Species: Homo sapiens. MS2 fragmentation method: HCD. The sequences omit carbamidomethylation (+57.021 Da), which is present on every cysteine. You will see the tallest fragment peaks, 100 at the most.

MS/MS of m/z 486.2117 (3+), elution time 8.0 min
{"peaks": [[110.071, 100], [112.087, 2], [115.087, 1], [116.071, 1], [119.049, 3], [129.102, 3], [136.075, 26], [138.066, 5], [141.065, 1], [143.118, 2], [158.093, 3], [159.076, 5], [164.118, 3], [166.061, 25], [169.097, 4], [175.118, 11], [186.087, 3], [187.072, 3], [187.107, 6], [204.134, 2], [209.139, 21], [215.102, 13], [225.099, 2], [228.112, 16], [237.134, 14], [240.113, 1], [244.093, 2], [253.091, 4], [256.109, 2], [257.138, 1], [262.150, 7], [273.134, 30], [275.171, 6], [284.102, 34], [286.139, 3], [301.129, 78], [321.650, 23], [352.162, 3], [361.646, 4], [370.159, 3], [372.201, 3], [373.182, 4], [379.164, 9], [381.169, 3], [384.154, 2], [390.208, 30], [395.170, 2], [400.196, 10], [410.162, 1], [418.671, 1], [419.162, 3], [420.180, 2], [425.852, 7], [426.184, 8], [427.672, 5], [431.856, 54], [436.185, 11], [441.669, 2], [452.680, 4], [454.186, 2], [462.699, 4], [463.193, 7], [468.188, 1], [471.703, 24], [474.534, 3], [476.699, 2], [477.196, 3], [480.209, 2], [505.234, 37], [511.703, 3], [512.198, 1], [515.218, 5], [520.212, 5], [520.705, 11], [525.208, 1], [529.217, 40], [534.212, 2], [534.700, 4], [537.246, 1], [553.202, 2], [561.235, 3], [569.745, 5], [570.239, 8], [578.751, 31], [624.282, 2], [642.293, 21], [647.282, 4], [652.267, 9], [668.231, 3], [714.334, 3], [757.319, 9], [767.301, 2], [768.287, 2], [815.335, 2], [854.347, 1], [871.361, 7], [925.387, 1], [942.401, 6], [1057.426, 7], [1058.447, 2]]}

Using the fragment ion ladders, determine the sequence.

A precursor at m/z 486.2117 with charge 3+ means a neutral mass of 1455.613 Da.

y series read C-terminus first; origin at water plus a proton (19.018):
y1 175.118: +156.100 = R
y2 262.150: +87.032 = S
y3 390.208: +128.058 = Q
y4 505.234: +115.026 = D
y5 642.293: +137.059 = H
y6 757.319: +115.026 = D
y7 871.361: +114.042 = N
y8 942.401: +71.040 = A
y9 1057.426: +115.025 = D
From the final y ion to the full peptide (MH+): 399.19 = a gap, not read here

From the N-terminus, the b series, with one proton (1.007) as its origin:
b2 301.129: +300.122 = perhaps H + Y, or N + W (order unknown)
b3 400.196: +99.067 = V
b4 515.218: +115.022 = D
b(n) 815.335: +300.117 = perhaps H + Y, or N + W (order unknown)

From these steps alone: <300.122>VDANDHDQSR.

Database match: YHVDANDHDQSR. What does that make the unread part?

Gap 300.122 -> YH (300.122)
The whole peptide comes to 1455.613 Da, against 1455.613 measured.

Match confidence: confident
Annotation:
ion	m/z
imm H	110.071
imm R-NH3	112.087
imm Y	136.075
y1-NH3+	158.093
DA-CO internal	159.076
y1+	175.118
AN internal	186.087
DA internal	187.072
VD-CO internal	187.107
HV-CO internal	209.139
VD internal	215.102
DH-CO internal	225.099
HV internal	237.134
DQ internal	244.093
DH internal	253.091
y2+	262.150
a2+	273.134
VDA internal	286.139
b2+	301.129
y5++	321.650
HVD internal	352.162
y6-H2O++	370.159
a3+	372.201
y3-NH3+	373.182
y6++	379.164
y3+	390.208
b3+	400.196
y7-NH3++	427.672
y11+++	431.856
y7++	436.185
y8-H2O++	462.699
y8-NH3++	463.193
b8-NH3++	468.188
y8++	471.703
b8++	476.699
precursor-H2O+++	480.209
y4+	505.234
b4+	515.218
y9-H2O++	520.212
y9-NH3++	520.705
b9-H2O++	525.208
y9++	529.217
b9++	534.212
y10-H2O++	569.745
y10-NH3++	570.239
y10++	578.751
y5-H2O+	624.282
y5+	642.293
y11++	647.282
y6+	757.319
b7+	815.335
y7+	871.361
y8+	942.401
y9+	1057.426